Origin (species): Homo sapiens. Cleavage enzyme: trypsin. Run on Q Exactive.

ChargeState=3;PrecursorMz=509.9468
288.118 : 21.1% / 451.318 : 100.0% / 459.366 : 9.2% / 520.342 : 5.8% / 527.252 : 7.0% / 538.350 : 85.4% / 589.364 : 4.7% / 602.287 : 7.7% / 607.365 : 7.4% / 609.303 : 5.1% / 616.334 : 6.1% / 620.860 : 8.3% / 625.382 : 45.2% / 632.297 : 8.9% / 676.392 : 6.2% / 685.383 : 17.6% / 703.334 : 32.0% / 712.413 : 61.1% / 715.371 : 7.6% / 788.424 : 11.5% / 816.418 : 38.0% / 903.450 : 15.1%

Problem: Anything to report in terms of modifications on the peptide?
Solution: Yes, report a TMTpro tag on K12.

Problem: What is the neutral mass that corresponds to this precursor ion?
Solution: Neutral mass: 1526.819 Da; formula: (m/z − 1.00728) × 3.

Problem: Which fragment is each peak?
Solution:
288.12  b3
451.32  y1
520.34  y2-H2O
538.35  y2
620.86  y9++
625.38  y3
632.30  b6
685.38  y10++
703.33  b7
712.41  y4
788.42  a8
816.42  b8
903.45  b9

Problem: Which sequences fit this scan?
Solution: TGETSRALSSSK(tmtpro) (secure)